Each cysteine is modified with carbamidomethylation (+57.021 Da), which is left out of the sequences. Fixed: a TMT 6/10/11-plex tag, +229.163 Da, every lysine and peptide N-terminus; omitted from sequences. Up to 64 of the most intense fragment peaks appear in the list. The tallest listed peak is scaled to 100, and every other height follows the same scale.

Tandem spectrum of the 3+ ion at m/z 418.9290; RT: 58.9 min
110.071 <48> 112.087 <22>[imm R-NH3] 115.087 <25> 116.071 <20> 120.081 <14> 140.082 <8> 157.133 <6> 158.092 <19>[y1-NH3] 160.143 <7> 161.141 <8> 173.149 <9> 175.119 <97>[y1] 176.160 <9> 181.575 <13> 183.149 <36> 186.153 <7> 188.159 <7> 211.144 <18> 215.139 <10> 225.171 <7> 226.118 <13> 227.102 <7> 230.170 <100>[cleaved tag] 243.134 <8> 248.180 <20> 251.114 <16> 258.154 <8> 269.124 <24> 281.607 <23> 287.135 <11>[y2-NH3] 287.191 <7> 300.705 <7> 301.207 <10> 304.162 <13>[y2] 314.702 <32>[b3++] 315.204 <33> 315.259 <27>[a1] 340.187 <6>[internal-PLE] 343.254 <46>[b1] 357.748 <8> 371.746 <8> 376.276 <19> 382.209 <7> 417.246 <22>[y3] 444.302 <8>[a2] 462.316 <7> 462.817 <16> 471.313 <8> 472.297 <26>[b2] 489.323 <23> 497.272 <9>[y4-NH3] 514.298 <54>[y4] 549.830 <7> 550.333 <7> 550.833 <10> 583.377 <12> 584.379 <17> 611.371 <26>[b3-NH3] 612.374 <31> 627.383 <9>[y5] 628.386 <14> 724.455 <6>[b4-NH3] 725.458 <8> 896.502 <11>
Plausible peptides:
- IERLPLER	0.99
Modified residues: only the fixed ones; Elemental formula: C53[13C]4H100N15[15N]O15; Share of listed intensity explained: 45%; Source protein: Nidogen-1 (Nid1, P10493); Residues: 952-959; Organism: Mus musculus

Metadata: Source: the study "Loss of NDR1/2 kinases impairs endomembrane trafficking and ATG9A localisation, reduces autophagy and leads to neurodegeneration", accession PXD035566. The sample comes from Mus musculus. Experimental condition: strain: C57BL/6J background; material: hippocampus; time: postnatal day 20; extract: total proteome (phospho-enrichment flow-through), high-pH reversed-phase fraction; tmt mix: 5 control and 5 Ndr1/2 double knockout hippocampi; fraction: high-pH fraction 4. Protease for the digest: trypsin. The instrument in this experiment was Orbitrap Eclipse; ions were fragmented by HCD.